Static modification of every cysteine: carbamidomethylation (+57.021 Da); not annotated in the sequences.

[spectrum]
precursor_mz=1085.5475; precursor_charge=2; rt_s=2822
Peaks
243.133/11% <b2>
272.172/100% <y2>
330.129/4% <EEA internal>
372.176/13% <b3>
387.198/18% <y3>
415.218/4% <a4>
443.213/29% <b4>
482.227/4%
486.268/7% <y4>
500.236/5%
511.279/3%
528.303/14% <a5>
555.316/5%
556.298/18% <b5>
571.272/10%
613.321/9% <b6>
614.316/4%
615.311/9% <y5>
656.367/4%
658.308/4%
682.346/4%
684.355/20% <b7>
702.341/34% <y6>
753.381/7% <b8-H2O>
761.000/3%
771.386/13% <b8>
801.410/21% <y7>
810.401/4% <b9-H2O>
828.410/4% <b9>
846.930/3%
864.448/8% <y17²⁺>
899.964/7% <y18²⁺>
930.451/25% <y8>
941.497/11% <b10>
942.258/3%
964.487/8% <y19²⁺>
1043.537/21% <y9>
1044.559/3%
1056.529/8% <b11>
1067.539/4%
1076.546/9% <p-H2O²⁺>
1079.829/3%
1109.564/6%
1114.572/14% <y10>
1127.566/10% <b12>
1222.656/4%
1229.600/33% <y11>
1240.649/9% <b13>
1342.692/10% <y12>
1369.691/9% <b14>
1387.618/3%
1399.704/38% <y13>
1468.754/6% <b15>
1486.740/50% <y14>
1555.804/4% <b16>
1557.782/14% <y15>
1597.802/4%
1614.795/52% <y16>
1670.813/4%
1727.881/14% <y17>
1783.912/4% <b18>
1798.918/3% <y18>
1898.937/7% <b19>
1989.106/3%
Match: IEEALGASGLDALEVSEVDPR
Confidence: confident
Modified residues: none
Formula: C92H152N24O36
Monoisotopic mass: 2169.0801 Da
Error: +0.2 ppm
Cleavages seen: 18 of 20
Residues whose order the peaks leave open: I1-E2, P20-R21

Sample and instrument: Sample conditions: run type: standard. The method of fragmentation was HCD. No biological sample was used; the peptides were synthesised.